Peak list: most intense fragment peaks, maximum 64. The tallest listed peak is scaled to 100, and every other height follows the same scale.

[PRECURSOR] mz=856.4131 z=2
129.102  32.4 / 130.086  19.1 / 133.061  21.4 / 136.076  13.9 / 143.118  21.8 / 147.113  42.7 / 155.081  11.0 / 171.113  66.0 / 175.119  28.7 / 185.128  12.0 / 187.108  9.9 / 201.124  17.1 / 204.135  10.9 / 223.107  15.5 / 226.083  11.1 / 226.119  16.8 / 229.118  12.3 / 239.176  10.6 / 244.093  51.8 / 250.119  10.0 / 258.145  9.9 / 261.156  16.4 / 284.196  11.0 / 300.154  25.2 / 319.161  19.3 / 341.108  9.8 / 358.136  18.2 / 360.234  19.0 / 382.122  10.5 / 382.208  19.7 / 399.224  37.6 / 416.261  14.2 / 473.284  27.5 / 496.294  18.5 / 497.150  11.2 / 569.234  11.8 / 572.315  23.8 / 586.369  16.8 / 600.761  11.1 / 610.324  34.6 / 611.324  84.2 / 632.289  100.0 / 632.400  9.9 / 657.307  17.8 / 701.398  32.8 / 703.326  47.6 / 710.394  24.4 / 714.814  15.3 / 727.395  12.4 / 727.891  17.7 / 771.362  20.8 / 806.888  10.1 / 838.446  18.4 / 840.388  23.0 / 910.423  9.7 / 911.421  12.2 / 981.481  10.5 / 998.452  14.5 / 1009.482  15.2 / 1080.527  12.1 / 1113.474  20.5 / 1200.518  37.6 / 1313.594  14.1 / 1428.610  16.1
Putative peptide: VALDLSDSAHAPSEGDK 99%
Elemental formula: C71H114N20O29
Share of listed intensity explained: 50%
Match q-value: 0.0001
Precursor neutral mass: 1710.812 Da
Assigned peaks:
* 147.113 = y1+
* 319.161 = y3+
* 632.289 = y6+
* 703.326 = y7+
* 840.388 = y8+
* 911.421 = y9+
* 998.452 = y10+
* 1113.474 = y11+
* 1200.518 = y12+
* 600.761 = y12++
* 1313.594 = y13+
* 657.307 = y13++
* 1428.610 = y14+
* 714.814 = y14++
* 771.362 = y15++
* 806.888 = y16++
* 171.113 = b2+
* 284.196 = b3+
* 399.224 = b4+
* 1009.482 = b10+
* 1080.527 = b11+
* 129.102 = y1-H2O+
* 130.086 = y1-NH3+
* 143.118 = a2+
* 185.128 = int AL
* 201.124 = int LS
* 229.118 = int LD
* 300.154 = int ALD

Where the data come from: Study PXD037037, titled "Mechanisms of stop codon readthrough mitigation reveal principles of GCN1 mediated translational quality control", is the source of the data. Organisms in this study: Caenorhabditis elegans and Homo sapiens. Enzyme used for proteolysis: trypsin. MS2 spectra: HCD, acquired on Q Exactive HF.